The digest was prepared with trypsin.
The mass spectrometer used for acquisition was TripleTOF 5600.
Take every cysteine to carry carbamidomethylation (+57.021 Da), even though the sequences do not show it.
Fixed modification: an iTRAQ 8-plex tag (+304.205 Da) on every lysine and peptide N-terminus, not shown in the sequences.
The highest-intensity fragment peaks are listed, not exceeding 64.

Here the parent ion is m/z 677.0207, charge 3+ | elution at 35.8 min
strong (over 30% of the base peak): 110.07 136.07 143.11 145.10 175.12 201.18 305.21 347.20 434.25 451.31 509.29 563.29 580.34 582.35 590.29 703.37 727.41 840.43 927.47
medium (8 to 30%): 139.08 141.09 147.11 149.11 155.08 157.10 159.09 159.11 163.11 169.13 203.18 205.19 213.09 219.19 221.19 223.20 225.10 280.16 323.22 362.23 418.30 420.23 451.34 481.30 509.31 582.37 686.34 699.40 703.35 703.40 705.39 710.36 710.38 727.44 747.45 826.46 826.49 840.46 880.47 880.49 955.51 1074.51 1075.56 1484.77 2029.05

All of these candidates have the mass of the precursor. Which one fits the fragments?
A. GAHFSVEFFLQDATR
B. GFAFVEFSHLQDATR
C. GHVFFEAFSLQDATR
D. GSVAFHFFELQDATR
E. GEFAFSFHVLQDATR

Option B. Matches (b and y ions) = 5 for A, 13 for B, 5 for C, 5 for D and 5 for E.

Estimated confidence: 99%
Marked peaks:
| m/z | ion |
|---|---|
| 110.07 | imm H |
| 175.12 | y1 |
| 347.20 | y3 |
| 362.23 | b1 |
| 481.30 | a2 |
| 509.31 | b2 |
| 580.34 | b3 |
| 590.29 | y5 |
| 686.34 | y6-NH3 |
| 703.37 | y6 |
| 727.41 | b4 |
| 826.49 | b5 |
| 840.43 | y7 |
| 927.47 | y8 |
| 955.51 | b6 |
| 1074.51 | y9 |
| 2029.05 | precursor |